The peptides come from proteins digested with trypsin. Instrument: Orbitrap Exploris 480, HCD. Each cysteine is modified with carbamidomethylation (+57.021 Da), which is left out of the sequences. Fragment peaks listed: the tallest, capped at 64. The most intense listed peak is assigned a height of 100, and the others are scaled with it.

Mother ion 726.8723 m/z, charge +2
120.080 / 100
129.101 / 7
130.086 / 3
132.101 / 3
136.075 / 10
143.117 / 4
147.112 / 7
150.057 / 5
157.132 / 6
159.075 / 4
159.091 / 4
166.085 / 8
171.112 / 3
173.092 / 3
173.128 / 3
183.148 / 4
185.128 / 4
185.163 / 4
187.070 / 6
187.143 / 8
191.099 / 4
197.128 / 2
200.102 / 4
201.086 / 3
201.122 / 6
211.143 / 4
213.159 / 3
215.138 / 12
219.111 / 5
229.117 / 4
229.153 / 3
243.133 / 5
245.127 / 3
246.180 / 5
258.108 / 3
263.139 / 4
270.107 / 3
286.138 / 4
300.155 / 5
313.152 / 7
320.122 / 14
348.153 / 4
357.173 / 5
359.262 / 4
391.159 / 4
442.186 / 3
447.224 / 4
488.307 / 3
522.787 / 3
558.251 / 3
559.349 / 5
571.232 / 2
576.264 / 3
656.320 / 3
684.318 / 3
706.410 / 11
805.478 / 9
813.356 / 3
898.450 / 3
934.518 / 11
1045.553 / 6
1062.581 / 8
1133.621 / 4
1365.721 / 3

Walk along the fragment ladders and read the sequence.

Charge 2+ and m/z 726.8723 put the neutral mass of the precursor at 1451.730 Da.

y ladder (C-terminus first), start = water + proton (19.018):
y1 147.112: +128.094 = K
y2 246.180: +99.068 = V
y3 359.262: +113.082 = L/I
y4 488.307: +129.045 = E
y5 559.349: +71.042 = A
y6 706.410: +147.061 = F
y7 805.478: +99.068 = V
y8 934.518: +129.040 = E
y9 1062.581: +128.063 = Q
y10 1133.621: +71.040 = A
Spacing between the final y ion and MH+: 319.12 = a gap of unknown composition

b series | from N-terminus | start H+ (1.007):
b ion 320.122: +319.115 = a gap of unknown composition
b ion 391.159: +71.037 = A

Result: [gap 319.115]AQEVFAELVK, incomplete where a mass is shown. Read L as L or I.

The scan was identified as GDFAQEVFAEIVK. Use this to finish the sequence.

The gap of 319.115 is GDF, calculated 319.117.
Calculated mass 1451.730 Da; observed 1451.730 Da.

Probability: 99%
Fragment annotation: 147.112 = y1 +K; 246.180 = y2 +V; 359.262 = y3 +I; 488.307 = y4 +E; 559.349 = y5 +A; 706.410 = y6 +F; 805.478 = y7 +V; 934.518 = y8 +E; 1062.581 = y9 +Q; 1133.621 = y10 +A; 320.122 = b3 +GDF; 391.159 = b4 +A; 129.101 = y1-H2O; 130.086 = y1-NH3; 229.153 = y2-NH3; 1045.553 = y9-NH3; 522.787 = y9-H2O++; 173.092 = internal AE-CO; 185.163 = internal IV-CO; 200.102 = internal AQ; 201.086 = internal AE; 201.122 = internal EV-CO; 213.159 = internal IV; 215.138 = internal EI-CO; 219.111 = internal FA; 229.117 = internal EV; 243.133 = internal EI; 258.108 = internal QE; 348.153 = internal FAE; 357.173 = internal QEV; 447.224 = internal EVFA; 120.080 = immonium F